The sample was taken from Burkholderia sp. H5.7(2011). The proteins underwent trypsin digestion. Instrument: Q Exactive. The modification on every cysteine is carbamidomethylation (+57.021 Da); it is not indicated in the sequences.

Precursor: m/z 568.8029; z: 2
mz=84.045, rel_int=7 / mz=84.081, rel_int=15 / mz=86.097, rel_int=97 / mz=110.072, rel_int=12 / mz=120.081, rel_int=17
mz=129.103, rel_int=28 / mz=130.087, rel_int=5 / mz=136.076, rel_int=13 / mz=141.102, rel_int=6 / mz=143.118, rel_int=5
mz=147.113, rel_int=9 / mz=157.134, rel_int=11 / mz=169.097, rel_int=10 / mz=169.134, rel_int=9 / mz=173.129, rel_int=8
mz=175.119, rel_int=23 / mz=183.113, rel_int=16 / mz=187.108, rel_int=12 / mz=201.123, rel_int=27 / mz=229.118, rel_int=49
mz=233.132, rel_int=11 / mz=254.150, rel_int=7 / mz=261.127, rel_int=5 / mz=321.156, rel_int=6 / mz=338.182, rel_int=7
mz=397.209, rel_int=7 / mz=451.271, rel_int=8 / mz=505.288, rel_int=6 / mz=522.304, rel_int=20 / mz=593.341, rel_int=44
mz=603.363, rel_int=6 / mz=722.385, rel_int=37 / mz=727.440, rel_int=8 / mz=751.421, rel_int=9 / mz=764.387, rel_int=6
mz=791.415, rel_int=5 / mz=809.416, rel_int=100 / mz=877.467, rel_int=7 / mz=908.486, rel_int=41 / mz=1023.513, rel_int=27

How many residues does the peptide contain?
Residue count: 10.

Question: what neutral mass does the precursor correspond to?
From (m/z − 1.00728) × 2 we get 1135.591 Da.

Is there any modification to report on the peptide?
Negative.

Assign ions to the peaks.
- y1+, 175.119
- y2+, 338.182
- y3+, 451.271
- y4+, 522.304
- y5+, 593.341
- y6+, 722.385
- y7+, 809.416
- y8+, 908.486
- y9+, 1023.513
- b2+, 229.118
- y2-NH3+, 321.156
- b4-H2O+, 397.209
- a2+, 201.123
- int VS-H2O, 169.097
- int VS, 187.108
- imm(E-H2O), 84.045
- imm(L/I), 86.097
- imm(Y), 136.076

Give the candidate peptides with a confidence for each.
LDVSEAALYR
Confidence: firm, 99%

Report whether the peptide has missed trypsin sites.
The peptide contains none.

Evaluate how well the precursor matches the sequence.
The calculated value is m/z 568.8009, and the resulting error is +3.4 ppm.